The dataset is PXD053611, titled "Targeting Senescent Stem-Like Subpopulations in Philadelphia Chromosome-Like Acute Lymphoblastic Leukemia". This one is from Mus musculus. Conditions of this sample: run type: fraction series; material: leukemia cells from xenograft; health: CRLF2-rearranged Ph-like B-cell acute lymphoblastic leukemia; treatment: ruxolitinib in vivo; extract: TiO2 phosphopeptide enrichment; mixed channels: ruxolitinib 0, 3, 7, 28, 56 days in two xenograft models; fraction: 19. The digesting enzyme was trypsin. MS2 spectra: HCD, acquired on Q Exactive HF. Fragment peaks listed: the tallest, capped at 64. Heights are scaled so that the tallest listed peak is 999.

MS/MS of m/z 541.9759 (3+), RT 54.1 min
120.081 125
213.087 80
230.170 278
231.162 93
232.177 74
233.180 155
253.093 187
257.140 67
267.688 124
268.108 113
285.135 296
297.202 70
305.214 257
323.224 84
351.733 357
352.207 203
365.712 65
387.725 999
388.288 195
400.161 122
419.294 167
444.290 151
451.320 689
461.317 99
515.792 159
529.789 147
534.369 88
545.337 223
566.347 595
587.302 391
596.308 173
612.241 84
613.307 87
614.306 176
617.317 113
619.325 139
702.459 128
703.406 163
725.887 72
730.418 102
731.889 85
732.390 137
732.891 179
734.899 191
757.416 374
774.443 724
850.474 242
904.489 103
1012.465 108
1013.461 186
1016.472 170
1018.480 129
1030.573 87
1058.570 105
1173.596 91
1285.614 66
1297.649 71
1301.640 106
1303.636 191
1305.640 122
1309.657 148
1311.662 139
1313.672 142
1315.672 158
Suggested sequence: (+304.21)-RTVEMHN(+0.98)K(+304.21), probability 95%
Cleavages seen: 4 of 7; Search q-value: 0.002; Protein match: Hexokinase-1 (Hk1, P17710); Location: 607-614; Species: Mus musculus; Neutral mass: 1622.906 Da; Order not shown by the fragments: T2-M5
Peaks accounted for:
y1 451.32
y2 566.35
b7++ 587.30
cleaved tag 305.21
b2-NH3 545.34
y3++ 352.21
y3 703.41
b6++ 529.79
b6 1058.57
b5-NH3 904.49
b1 461.32
b1++ 231.16
b7 1173.60
a2 534.37
a6 1030.57